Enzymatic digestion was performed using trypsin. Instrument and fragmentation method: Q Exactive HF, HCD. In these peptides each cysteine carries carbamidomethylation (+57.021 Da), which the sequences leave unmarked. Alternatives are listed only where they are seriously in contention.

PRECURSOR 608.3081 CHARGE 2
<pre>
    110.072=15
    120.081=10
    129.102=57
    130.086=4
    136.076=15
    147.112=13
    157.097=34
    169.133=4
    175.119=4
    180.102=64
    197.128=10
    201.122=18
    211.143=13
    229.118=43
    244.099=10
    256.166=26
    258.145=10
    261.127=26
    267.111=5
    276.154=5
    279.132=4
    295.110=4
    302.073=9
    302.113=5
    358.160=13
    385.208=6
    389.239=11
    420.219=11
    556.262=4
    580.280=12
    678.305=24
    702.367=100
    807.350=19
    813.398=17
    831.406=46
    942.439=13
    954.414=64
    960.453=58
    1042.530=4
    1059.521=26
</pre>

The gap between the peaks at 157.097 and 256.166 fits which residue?
The spacing of 99.069 matches valine (V), whose residue mass is 99.068.

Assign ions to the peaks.
ion	m/z
y(6)	702.367
y(8)	960.453
a(2)	129.102
y(7)	831.406
internal VE	229.118
b(2)	157.097
b(3)	256.166
y(9)	1059.521
internal VE-CO	201.122
y(7)-H2O	813.398
internal VEE	358.160
y(1)	147.112
y(8)-H2O	942.439
y(3)	389.239
y(2)-H2O	258.145
b(4)	385.208
y(2)	276.154
y(1)-NH3	130.086
internal PSELE	556.262

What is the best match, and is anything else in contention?
1. GVVEEPSELEK: 0.99
Apparently also in the isolation window: IM[+15.9949]FEEEGTSR, 2+, precursor 607.77. Ions: y(1) 175.119, b(2) 261.127, y(4) 420.219, y(6) 678.305, y(7) 807.350, y(8) 954.414